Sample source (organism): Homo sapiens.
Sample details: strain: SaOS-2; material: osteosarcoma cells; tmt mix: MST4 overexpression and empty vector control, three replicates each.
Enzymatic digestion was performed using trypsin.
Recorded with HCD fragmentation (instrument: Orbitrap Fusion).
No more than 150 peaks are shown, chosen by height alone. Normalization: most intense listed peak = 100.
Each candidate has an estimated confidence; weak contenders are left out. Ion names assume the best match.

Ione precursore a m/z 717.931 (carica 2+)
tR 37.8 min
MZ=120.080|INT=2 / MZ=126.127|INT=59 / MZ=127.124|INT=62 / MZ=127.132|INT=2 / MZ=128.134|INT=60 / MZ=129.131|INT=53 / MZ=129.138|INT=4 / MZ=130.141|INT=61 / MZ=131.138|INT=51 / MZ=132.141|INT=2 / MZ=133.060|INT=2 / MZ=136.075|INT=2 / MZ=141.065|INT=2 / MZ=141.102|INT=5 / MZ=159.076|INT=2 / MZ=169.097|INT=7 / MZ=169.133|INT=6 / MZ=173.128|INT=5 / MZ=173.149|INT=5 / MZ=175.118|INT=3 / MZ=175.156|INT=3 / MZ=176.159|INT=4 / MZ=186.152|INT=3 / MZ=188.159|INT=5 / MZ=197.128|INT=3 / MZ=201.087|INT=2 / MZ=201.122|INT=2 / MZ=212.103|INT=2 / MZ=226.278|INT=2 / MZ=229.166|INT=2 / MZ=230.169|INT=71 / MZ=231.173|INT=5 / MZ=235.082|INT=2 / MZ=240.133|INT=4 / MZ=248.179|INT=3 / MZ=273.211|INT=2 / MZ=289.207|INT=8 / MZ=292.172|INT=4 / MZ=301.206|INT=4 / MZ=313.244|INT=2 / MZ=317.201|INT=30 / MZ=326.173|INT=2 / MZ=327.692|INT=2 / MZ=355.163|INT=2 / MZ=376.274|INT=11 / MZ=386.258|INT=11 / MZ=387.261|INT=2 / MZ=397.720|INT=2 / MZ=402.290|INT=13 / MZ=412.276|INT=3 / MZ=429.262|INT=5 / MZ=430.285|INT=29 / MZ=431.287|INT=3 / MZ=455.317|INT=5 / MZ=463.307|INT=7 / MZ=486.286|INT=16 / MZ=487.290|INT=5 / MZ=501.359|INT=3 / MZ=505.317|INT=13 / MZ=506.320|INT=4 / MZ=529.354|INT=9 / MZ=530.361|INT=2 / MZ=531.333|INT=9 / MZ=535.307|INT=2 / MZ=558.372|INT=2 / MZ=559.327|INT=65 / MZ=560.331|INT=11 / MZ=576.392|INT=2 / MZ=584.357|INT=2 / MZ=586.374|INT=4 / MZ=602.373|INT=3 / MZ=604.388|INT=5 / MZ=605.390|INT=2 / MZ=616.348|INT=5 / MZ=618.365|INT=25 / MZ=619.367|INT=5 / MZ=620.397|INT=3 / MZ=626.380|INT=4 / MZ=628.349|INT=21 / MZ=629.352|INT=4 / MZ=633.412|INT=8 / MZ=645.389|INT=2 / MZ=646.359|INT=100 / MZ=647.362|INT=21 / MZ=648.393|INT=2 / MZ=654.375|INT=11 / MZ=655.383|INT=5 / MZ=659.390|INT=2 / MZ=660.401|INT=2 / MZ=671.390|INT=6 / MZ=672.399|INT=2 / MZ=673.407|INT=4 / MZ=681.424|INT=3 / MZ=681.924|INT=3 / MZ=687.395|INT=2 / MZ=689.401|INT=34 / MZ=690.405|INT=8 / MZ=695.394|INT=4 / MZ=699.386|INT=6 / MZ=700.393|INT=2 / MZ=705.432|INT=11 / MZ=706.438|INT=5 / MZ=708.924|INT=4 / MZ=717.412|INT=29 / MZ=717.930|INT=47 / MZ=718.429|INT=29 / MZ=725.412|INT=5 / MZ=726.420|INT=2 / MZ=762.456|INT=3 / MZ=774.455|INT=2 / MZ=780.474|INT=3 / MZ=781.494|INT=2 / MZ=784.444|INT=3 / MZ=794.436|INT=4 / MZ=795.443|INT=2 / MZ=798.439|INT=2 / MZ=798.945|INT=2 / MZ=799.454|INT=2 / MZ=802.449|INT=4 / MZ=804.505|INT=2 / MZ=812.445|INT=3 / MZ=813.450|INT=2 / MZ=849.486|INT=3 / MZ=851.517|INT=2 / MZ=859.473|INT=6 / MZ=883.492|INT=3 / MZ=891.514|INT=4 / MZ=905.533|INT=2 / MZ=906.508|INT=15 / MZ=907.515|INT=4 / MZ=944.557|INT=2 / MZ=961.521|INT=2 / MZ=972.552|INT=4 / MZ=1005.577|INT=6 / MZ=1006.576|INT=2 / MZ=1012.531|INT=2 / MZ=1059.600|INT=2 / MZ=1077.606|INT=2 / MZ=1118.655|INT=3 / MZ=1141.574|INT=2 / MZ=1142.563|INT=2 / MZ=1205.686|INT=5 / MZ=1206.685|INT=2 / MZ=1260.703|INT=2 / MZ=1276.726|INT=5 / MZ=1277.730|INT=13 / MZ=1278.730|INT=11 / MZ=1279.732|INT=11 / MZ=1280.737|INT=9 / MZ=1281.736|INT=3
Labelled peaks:
mz,ion
126.127,reporter ion
127.124,reporter ion
127.132,reporter ion
128.134,reporter ion
129.131,reporter ion
129.138,reporter ion
130.141,reporter ion
131.138,reporter ion
132.141,reporter ion 13C
230.169,cleaved tag
231.173,cleaved tag 13C
289.207,a1
317.201,b1
376.274,y1
402.290,a2
412.276,b2-18
430.285,b2
431.287,b2 13C
463.307,y2
501.359,a3
529.354,b3
530.361,b3 13C
576.392,y3
586.374,b4
633.412,y4
673.407,b5
708.924,prec-18^2+
717.930,prec^2+
718.429,prec^2+ 13C
762.456,y5
774.455,a6
784.444,b6-18
802.449,b6
849.486,y6
859.473,b7
906.508,y7
907.515,y7 13C
944.557,a8
972.552,b8
1005.577,y8
1006.576,y8 13C
1118.655,y9
Proposed peptides:
  (+229.16)-SLVGSEGLSK(+229.16) (prob. 99%)
Chemical formula: C57[13C]8H113N13[15N]2O20
Monoisotopic mass: 1433.8495 Da
Bonds covered: 9 of 9
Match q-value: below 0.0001
Protein: B-cell CLL/lymphoma 9-like protein (BCL9L, Q86UU0)
Location: 392-401
Neutral mass: 1433.847 Da
Order taken from the database: none